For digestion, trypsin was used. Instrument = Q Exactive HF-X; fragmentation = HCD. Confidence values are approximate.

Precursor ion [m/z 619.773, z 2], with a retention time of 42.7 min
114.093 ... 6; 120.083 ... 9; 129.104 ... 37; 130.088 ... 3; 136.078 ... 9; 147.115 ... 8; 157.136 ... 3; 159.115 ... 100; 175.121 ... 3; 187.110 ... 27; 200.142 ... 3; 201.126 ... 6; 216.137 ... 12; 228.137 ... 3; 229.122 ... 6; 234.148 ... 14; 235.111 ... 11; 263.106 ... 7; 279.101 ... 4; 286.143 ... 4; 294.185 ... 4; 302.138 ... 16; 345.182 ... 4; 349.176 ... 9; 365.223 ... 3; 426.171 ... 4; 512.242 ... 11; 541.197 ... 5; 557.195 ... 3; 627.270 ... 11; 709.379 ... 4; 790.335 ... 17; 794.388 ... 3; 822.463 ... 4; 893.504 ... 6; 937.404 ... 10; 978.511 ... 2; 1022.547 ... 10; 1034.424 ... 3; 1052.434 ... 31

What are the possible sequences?
1. SVDFYDYDSK - confident

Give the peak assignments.
147.12	y1
234.15	y2
349.18	y3
512.24	y4
627.27	y5
790.34	y6
937.40	y7
1052.43	y8
187.11	b2
302.14	b3
129.10	y1-H2O
130.09	y1-NH3
216.14	y2-H2O
1034.42	y8-H2O
159.12	a2
235.11	internal DF-CO
263.11	internal DF
279.10	internal YD
426.17	internal DFY
541.20	internal DFYD
557.20	internal YDYD
120.08	immonium F
136.08	immonium Y

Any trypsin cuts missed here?
Zero.